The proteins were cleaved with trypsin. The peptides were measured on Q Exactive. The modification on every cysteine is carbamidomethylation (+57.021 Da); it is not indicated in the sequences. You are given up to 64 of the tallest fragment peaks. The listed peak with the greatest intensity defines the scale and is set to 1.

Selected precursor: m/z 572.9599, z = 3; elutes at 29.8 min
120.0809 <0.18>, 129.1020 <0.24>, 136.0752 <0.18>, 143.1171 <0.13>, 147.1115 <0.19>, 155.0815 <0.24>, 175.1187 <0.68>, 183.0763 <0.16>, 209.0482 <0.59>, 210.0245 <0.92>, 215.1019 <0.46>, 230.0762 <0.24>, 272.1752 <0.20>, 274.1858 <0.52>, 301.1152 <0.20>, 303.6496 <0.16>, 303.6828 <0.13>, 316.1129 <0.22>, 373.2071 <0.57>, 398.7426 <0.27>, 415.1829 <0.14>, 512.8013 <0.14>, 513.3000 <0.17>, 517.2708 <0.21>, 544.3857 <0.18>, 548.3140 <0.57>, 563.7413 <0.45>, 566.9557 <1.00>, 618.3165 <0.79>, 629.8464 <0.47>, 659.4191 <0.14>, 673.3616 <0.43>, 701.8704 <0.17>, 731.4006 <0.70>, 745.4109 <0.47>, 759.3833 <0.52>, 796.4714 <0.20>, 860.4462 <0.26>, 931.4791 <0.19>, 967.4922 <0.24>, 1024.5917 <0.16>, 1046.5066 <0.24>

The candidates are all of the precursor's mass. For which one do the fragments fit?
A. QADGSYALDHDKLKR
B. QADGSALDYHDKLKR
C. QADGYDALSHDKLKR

Candidate A.

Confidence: almost certain, 99%
Fragment ions: {"175.1187": "y1", "544.3857": "y4", "659.4191": "y5", "796.4714": "y6", "398.7426": "y6 2+", "1024.5917": "y8", "512.8013": "y8 2+", "548.3140": "y9 2+", "629.8464": "y10 2+", "673.3616": "y11 2+", "701.8704": "y12 2+", "759.3833": "y13 2+", "183.0763": "b2-NH3", "566.9557": "prec-H2O 3+", "136.0752": "Y immonium", "513.3000": "y8 2+ 13C"}